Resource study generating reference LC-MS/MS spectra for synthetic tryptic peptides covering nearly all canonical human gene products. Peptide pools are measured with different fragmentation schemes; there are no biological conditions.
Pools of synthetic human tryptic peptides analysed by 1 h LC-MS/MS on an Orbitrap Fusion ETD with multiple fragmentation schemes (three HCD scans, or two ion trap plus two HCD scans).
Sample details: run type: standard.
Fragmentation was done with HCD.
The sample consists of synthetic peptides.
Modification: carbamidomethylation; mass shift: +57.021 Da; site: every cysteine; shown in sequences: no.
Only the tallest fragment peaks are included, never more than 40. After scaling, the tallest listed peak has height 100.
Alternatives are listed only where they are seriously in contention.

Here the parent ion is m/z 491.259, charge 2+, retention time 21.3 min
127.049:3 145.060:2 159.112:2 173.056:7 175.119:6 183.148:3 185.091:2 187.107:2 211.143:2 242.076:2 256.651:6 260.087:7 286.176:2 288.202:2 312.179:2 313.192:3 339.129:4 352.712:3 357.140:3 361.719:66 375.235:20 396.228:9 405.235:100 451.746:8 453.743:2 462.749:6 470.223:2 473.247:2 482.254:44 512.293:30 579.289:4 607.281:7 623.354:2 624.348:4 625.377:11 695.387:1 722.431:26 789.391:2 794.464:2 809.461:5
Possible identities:
- GDSPLHSIR (confidence 99%)
Modified residues: none
Calculated mass: 980.5039 Da
Matched intensity: 93%
Backbone bonds with an ion: 8 of 8
Measured neutral mass: 980.503 Da
Order taken from the database: none
Marked peaks:
145.060 a2
173.056 b2
175.119 y1
183.148 internal PL-CO
185.091 internal SP
211.143 internal PL
242.076 b3-H2O
256.651 y4++
260.087 b3
288.202 y2
313.192 y5++
339.129 b4-H2O
352.712 y6-H2O++
357.140 b4
361.719 y6++
375.235 y3
396.228 y7-H2O++
405.235 y7++
453.743 y8-H2O++
462.749 y8++
470.223 b5
482.254 prec-H2O++
512.293 y4
579.289 a6
607.281 b6
625.377 y5
722.431 y6
789.391 b8-H2O
809.461 y7